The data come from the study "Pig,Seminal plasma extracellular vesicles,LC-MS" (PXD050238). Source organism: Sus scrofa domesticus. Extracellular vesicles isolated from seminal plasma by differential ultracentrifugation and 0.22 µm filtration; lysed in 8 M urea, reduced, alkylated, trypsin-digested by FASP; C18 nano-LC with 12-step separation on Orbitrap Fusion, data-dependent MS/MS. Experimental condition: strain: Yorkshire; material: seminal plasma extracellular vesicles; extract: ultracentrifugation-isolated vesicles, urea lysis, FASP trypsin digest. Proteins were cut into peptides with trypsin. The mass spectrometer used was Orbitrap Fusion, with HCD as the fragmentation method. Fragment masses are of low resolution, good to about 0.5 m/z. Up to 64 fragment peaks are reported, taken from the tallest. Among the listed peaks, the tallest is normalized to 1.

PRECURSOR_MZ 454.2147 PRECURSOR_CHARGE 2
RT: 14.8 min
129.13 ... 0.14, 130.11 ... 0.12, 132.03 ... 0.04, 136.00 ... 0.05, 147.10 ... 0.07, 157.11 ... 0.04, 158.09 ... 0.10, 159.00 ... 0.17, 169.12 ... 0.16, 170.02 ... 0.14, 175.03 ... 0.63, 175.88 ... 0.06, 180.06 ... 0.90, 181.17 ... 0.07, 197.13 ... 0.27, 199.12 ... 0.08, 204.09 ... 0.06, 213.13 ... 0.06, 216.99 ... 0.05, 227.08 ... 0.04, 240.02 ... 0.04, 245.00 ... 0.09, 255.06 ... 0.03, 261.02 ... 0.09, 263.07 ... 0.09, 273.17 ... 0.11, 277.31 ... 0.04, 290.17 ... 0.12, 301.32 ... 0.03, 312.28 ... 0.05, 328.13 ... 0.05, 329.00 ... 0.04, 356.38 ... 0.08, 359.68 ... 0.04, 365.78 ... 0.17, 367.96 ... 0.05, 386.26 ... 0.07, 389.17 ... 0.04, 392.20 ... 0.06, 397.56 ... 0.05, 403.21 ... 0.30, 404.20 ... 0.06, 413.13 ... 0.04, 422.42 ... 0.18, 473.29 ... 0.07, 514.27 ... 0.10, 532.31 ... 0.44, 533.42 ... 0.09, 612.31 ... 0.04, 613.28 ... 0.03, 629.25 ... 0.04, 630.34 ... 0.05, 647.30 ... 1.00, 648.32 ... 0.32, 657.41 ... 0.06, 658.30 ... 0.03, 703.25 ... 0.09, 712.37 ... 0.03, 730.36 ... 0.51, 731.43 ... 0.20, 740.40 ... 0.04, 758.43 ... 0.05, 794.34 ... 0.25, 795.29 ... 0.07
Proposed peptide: LM[Oxidation]DELDR
Confidence in the match: secure
Not ruled out: none found
Modified residues: oxidation on M2; Formula: C36H62N10O15S; Calculated monoisotopic mass: 906.4117 Da; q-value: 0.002; Protein: Protein S100 (S100A6, A0A8D1WLC3); Position in protein: 56-62; Species: Sus scrofa; Measured neutral mass: 906.415 Da; Order not fixed by the main ion series: none
Interpreted peaks:
| m/z | ion |
|---|---|
| 157.11 | y1-H2O |
| 158.09 | y1-NH3 |
| 175.03 | y1 |
| 261.02 | b2 |
| 273.17 | y2-NH3 |
| 290.17 | y2 |
| 386.26 | y3-NH3 |
| 403.21 | y3 |
| 404.20 | y3 13C |
| 514.27 | y4-H2O |
| 532.31 | y4 |
| 533.42 | y4 13C |
| 629.25 | y5-H2O |
| 630.34 | y5-NH3 |
| 647.30 | y5 |
| 648.32 | y5 13C |
| 794.34 | y6 |
| 795.29 | y6 13C |